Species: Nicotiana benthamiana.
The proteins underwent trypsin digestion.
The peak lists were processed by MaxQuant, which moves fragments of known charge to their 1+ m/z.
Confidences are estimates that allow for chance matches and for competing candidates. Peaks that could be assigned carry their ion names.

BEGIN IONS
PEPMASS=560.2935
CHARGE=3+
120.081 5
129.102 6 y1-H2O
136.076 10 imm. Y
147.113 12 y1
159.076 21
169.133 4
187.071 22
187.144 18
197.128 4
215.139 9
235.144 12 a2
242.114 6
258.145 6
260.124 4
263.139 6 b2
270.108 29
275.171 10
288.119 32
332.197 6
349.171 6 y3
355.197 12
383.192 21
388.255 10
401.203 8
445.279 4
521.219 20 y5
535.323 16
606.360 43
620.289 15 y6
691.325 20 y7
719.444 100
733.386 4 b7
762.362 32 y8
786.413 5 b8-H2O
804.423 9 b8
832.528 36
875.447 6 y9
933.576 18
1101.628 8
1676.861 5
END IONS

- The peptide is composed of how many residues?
  It has 17 residues.

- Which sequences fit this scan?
  VYTAIANALAAVGDSDK [0.99]

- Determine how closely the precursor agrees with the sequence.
  theoretical_mz=560.2931; error=+0.8 ppm.

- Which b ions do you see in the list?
  b2, b7 and b8.

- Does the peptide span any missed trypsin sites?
  No, none.